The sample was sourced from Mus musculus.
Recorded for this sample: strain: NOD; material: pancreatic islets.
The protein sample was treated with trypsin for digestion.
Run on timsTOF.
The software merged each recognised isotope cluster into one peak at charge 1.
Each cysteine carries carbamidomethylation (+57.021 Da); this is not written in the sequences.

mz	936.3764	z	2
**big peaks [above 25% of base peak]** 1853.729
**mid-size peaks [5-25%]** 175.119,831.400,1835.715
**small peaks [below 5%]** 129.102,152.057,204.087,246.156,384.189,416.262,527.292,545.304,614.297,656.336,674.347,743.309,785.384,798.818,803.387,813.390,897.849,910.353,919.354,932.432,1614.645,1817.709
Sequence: QEEKEEEEEEEAVAR, carrying a calcium ion in place of two protons (+37.947 Da) at an undetermined site, probability 90%
Precursor neutral mass: 1870.738 Da
Fragment ions: 175.119 = y1 | 246.156 = y2 | 416.262 = y4 | 527.292 = y5-H2O | 545.304 = y5 | 656.336 = y6-H2O | 674.347 = y6 | 785.384 = y7-H2O | 798.818 = y13-H2O^2 | 803.387 = y7 | 932.432 = y8 | 1614.645 = y13